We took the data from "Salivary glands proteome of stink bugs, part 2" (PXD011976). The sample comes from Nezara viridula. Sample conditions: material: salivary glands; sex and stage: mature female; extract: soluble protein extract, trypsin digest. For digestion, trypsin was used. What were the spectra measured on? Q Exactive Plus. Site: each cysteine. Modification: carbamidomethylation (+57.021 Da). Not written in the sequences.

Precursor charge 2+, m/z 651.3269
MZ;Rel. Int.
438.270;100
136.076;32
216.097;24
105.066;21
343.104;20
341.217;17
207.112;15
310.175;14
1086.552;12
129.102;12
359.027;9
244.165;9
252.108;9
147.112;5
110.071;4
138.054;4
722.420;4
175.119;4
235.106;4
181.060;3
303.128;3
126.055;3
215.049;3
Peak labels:
129.10,y1-H2O
136.08,immonium Y
147.11,y1
216.10,b2
244.17,y2
303.13,b3
341.22,y3
438.27,y4
722.42,y7
1086.55,y10
Hits:
  SQSNYNAVPPPK - 99%
Mods: none; Calculated mass: 1300.6412 Da; Intensity explained: 66%; Bond coverage: 7 of 11